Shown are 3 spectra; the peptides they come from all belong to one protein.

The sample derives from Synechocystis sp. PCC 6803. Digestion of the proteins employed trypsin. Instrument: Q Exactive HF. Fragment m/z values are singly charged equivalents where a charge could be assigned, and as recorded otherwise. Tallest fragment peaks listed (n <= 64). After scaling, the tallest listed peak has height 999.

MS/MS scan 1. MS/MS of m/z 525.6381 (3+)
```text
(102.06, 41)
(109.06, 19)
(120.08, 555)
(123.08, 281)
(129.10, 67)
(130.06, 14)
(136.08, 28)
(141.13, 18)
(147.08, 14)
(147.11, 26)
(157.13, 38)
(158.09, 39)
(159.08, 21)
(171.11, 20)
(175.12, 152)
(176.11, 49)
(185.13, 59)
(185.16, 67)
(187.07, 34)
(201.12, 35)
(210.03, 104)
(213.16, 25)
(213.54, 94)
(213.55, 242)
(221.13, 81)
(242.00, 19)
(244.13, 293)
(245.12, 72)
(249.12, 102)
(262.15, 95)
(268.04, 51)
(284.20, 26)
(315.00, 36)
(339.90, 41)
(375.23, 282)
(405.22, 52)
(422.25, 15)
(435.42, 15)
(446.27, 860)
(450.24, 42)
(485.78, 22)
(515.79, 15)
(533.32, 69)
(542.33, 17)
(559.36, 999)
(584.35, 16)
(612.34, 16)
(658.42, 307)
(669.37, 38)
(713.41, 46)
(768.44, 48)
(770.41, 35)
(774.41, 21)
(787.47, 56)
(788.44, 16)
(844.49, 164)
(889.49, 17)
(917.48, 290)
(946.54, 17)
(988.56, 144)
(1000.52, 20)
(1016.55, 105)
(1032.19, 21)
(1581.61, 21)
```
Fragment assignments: 559.36: y5; 446.27: y4; 120.08: imm(F); 658.42: y6; 917.48: b8; 375.23: y3; 844.49: y8; 175.12: y1; 988.56: a9; 1016.55: b9; 249.12: b2; 262.15: y2; 221.13: a2; 245.12: y2-NH3; 533.32: b4; 185.16: internal VL-CO; 185.13: internal LA; 787.47: y7; 405.22: b3; 713.41: b6-H2O; 450.24: b8-H2O++; 102.06: imm(E); 158.09: y1-NH3; 157.13: internal LA-CO; 201.12: internal IS; 187.07: internal GE; 284.20: internal VLA; 213.16: internal VL; 159.08: internal TG; 542.33: y5-NH3; 889.49: a8; 788.44: b7
Candidate peptides:
#1 FTRKPTGEVLAISR (0.99)

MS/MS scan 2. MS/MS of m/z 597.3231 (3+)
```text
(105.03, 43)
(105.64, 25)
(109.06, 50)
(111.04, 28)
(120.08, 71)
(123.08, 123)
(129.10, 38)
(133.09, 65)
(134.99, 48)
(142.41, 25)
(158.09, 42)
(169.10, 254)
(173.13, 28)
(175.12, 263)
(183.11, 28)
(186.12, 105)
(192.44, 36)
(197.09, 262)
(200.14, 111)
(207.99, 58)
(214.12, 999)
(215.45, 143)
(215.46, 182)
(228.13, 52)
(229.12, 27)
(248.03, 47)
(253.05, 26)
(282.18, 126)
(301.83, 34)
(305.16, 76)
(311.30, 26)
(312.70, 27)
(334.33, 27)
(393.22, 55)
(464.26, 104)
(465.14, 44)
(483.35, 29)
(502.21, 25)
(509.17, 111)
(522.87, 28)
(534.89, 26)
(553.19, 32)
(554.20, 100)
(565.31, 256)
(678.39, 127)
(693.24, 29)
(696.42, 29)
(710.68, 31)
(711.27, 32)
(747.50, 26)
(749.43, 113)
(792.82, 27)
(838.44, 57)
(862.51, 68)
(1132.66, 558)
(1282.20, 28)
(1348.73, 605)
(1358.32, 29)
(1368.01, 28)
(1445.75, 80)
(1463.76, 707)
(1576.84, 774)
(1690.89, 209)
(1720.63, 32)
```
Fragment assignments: 214.12: b2; 1576.84: y14; 1463.76: y13; 1348.73: y12; 1132.66: y10; 175.12: y1; 197.09: b2-NH3; 565.31: y5; 1690.89: y15; 678.39: y6; 749.43: y7; 200.14: internal NI-CO; 186.12: a2; 464.26: y4; 1445.75: y13-H2O; 305.16: y2-NH3; 120.08: imm(F); 862.51: y8; 393.22: y3; 228.13: internal NI; 158.09: y1-NH3; 229.12: internal ID
Candidate peptides:
#1 VNIDTDNRLAITAAFR (0.99)

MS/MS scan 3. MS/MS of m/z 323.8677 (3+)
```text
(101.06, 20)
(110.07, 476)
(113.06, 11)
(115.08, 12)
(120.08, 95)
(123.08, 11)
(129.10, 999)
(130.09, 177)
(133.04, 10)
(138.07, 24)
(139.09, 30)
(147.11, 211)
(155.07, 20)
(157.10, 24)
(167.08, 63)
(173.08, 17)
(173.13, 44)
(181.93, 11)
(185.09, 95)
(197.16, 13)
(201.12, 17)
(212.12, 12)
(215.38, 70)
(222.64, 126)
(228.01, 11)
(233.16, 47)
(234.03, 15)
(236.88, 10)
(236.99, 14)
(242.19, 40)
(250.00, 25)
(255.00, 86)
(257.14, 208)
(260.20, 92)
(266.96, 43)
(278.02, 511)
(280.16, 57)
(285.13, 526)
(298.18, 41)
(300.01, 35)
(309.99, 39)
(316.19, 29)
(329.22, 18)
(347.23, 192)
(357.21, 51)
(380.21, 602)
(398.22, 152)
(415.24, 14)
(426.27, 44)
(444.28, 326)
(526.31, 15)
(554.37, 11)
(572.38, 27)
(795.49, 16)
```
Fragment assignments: 129.10: y1-H2O; 380.21: b3-H2O; 285.13: b2; 110.07: imm(H); 444.28: y4; 147.11: y1; 257.14: a2; 347.23: y3; 130.09: y1-NH3; 398.22: b3; 222.64: y4++; 120.08: imm(F); 185.09: internal PS; 260.20: y2; 167.08: internal PS-H2O; 280.16: internal PSI-H2O; 426.27: y4-H2O; 173.13: internal SI-CO; 298.18: internal PSI; 242.19: y2-H2O; 572.38: y5; 157.10: internal PS-CO; 329.22: y3-H2O; 201.12: internal SI; 526.31: b4; 554.37: y5-H2O
Candidate peptides:
#1 HFLKPSIK (0.99)

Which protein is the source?
Fructose-bisphosphate aldolase class 2 (fbaA, Q55664).

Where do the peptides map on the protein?
FTRKPTGEVLAISR (203-216), VNIDTDNRLAITAAFR (274-289), HFLKPSIK (303-310).

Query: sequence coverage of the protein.
Residues covered: 38; residues in the protein: 359; coverage: 11%.